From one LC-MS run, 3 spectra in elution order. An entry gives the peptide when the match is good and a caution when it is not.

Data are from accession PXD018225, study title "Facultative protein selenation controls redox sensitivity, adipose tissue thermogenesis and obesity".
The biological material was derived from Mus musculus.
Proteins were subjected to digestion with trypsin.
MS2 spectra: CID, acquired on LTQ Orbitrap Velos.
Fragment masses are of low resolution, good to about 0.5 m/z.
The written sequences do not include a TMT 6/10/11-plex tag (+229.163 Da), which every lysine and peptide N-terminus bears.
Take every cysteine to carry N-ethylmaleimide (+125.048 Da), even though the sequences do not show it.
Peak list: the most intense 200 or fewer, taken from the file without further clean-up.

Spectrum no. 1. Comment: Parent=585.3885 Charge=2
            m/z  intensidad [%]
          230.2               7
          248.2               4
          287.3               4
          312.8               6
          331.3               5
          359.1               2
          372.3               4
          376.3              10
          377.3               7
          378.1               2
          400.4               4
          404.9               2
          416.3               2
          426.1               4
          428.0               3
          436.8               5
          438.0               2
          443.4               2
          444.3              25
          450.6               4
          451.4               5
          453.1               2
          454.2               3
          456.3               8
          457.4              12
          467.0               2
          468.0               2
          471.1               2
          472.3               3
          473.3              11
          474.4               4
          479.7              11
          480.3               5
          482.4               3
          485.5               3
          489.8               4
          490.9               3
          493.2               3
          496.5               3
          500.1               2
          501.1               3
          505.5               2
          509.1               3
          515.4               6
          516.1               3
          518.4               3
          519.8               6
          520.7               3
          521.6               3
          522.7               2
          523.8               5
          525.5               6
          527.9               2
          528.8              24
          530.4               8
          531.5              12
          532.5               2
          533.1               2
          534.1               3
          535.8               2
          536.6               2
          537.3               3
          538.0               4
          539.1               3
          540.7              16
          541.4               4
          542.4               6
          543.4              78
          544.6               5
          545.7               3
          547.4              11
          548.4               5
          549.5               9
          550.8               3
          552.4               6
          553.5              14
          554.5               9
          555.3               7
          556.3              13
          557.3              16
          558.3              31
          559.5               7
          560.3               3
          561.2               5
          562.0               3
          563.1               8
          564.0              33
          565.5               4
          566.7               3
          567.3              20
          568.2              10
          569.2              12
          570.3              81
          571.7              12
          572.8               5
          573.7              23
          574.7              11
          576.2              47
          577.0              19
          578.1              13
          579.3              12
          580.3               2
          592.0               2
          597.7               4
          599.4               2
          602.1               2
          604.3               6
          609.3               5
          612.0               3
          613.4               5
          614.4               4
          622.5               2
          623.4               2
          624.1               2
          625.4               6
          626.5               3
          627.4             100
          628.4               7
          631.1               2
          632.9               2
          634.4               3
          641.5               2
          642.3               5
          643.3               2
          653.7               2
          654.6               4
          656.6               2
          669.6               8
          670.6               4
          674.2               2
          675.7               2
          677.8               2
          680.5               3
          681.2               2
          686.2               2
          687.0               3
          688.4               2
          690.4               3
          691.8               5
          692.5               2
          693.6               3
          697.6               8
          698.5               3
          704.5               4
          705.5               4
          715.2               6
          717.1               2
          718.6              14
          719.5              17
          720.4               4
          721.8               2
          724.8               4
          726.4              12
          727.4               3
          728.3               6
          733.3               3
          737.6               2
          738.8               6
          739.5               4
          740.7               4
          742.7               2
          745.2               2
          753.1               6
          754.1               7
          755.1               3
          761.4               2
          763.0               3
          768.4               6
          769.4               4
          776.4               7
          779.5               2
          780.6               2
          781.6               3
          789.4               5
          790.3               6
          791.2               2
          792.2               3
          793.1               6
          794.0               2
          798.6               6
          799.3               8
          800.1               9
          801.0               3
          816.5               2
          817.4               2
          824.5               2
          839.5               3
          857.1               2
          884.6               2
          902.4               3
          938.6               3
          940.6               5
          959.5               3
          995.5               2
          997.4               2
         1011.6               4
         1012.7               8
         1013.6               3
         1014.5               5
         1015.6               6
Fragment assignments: no assignments
Possible sequences: none found
Precursor neutral mass: 1168.762 Da

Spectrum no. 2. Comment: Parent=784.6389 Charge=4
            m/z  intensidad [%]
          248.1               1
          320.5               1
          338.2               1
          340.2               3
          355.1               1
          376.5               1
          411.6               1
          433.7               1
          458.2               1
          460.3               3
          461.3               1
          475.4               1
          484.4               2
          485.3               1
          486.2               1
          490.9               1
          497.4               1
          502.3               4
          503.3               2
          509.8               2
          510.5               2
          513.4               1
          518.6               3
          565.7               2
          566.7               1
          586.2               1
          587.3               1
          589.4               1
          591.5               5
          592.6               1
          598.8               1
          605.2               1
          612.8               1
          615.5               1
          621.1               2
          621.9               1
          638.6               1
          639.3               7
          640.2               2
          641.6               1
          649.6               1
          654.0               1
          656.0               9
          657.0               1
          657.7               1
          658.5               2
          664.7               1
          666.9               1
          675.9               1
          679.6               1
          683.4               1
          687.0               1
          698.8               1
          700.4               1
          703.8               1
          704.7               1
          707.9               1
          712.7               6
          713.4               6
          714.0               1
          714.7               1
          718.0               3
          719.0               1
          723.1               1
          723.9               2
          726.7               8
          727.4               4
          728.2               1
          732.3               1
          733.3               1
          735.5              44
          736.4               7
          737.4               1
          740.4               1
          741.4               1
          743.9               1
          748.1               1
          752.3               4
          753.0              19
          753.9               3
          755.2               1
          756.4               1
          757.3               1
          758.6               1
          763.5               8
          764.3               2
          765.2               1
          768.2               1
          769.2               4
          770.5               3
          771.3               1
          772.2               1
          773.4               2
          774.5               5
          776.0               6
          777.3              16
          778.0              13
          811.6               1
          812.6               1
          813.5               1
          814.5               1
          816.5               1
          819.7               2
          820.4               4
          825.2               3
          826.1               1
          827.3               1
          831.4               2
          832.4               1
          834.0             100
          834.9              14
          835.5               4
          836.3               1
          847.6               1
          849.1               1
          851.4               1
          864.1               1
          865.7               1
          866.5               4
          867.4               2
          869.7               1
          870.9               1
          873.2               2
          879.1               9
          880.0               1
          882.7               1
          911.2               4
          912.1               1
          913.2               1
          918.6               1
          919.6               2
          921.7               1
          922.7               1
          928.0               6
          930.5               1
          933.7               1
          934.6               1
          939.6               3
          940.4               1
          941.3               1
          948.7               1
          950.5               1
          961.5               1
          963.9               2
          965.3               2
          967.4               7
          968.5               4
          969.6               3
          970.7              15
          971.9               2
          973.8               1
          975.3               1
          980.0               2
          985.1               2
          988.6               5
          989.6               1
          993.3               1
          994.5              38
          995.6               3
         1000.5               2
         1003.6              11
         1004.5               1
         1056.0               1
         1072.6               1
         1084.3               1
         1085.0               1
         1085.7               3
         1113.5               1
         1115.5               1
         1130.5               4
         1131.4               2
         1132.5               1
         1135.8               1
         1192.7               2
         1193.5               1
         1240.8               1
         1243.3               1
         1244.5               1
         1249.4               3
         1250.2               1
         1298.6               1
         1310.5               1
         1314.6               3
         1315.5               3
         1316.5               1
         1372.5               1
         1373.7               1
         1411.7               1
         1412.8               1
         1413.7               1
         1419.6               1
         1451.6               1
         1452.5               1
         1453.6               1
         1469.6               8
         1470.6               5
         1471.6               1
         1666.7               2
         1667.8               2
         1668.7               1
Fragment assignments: no assignments
Possible sequences: unidentified
Precursor neutral mass: 3134.526 Da

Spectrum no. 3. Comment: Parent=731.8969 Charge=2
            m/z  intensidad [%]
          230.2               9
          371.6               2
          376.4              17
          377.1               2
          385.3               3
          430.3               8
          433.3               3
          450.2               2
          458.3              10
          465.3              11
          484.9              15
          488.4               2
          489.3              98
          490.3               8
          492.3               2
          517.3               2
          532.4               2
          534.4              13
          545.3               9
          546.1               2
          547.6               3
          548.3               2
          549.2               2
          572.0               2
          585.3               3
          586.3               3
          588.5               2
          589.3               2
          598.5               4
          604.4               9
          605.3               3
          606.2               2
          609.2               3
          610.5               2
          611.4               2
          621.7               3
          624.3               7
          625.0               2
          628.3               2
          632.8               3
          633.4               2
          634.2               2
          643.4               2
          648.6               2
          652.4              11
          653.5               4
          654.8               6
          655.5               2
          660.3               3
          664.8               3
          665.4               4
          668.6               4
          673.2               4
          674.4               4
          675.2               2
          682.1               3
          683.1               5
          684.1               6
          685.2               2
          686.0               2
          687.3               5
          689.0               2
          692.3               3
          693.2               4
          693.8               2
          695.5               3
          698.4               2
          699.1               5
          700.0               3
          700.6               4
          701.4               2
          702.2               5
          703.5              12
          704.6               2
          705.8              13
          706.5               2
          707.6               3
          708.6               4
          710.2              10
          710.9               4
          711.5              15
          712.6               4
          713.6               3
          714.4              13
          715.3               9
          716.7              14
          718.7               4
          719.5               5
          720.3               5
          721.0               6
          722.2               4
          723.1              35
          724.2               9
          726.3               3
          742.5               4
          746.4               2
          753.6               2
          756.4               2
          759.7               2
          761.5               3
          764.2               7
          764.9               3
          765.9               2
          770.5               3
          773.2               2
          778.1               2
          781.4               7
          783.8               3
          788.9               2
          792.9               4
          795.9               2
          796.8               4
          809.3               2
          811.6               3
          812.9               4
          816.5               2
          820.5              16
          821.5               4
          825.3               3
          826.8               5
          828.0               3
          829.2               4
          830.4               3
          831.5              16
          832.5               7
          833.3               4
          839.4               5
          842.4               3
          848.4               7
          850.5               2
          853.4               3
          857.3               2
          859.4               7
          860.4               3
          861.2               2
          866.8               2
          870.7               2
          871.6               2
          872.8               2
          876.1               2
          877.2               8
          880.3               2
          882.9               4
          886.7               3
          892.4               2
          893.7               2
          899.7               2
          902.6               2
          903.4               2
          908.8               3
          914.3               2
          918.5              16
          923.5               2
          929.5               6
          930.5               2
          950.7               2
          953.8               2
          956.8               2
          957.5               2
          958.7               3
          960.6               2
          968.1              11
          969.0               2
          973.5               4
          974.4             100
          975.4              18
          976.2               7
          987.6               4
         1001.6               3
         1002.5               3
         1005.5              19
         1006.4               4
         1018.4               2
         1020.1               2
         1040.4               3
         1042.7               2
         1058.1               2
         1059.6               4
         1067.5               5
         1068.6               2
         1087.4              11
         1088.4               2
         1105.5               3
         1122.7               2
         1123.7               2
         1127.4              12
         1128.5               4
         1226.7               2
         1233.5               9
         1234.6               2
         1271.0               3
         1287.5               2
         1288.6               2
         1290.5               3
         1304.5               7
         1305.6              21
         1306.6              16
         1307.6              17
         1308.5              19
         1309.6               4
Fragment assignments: 376.4 is y1, 430.3 is a1, 458.3 is b1, 489.3 is y2, 490.3 is y2 M+1, 545.3 is b2, 546.1 is b2 M+1, 586.3 is y3-H2O, 604.4 is y3, 605.3 is y3 M+1, 703.5 is a3, 714.4 is y4-H2O, 723.1 is precursor-H2O²⁺, 842.4 is b4-NH3, 859.4 is b4, 860.4 is b4 M+1, 918.5 is y5, 974.4 is b5, 975.4 is b5 M+1, 1005.5 is y6, 1006.4 is y6 M+1, 1087.4 is b6, 1088.4 is b6 M+1
Possible sequences:
#1 CSWQDLK (low, 55%)
Precursor neutral mass: 1461.779 Da